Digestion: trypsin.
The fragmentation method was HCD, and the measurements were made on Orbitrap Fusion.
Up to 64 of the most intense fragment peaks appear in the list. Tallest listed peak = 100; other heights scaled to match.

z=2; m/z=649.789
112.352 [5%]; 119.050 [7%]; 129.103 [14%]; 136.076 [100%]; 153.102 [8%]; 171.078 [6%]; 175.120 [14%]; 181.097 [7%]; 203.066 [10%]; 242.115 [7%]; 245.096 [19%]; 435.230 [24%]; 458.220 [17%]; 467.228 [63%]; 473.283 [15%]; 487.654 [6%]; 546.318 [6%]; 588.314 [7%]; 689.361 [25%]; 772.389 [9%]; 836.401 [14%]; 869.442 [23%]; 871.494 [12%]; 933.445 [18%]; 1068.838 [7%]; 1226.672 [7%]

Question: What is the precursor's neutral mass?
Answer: (m/z − 1.00728) × 2 = 1297.563 Da.

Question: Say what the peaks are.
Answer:
175.120 → y(1)
473.283 → y(4)
588.314 → y(5)
689.361 → y(6)
836.401 → y(7)
933.445 → y(8)
467.228 → y(8)++
203.066 → b(2)
435.230 → y(8)-CH4SO++
458.220 → y(8)-H2O++
245.096 → int(PM[Oxidation])
136.076 → imm(Y)

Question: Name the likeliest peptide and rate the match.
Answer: SDYPM[Oxidation]TDGQLR [0.99]

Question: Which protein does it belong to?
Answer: Ubiquitin domain-containing protein 1 (UBTD1, Q9HAC8), residues 38 to 48; number of other genes with the same peptide: 1.